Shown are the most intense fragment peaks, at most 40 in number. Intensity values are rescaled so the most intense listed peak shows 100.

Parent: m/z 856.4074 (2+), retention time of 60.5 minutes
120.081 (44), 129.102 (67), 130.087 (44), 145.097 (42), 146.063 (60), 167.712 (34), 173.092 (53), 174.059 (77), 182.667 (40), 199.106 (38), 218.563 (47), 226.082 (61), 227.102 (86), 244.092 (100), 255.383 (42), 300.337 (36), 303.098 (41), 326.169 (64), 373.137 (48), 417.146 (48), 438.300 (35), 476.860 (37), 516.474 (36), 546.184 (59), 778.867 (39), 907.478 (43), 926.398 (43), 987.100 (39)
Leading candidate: (ac)-MENELEHLNWNIK
Confidence: 90%
Mods: acetylation on the N-terminus
Calculated mass: 1710.8036 Da
Precursor error: -1.9 ppm
Share of listed intensity explained: 35%
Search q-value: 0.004
Order not shown by the fragments: L5-K13
Interpreted peaks:
- y1-H2O, 129.102
- y1-NH3, 130.087
- a1, 146.063
- b1, 174.059
- b2, 303.098
- int ENE, 373.137
- b3, 417.146
- b4, 546.184
- y7-NH3, 907.478

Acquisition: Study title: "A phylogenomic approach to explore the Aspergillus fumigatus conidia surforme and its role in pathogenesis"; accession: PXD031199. Trypsin shaving of 1e9 conidia for 5 min at 37 C, filtered, acidified, dried; nanoLC (C18, 90 min gradient) on Q Exactive HF, Top15 DDA, positive mode. Sample conditions: material: conidial surface peptides (trypsin shaving); medium: potato dextrose agar. The peptides result from digestion with trypsin. The instrument was Q Exactive HF.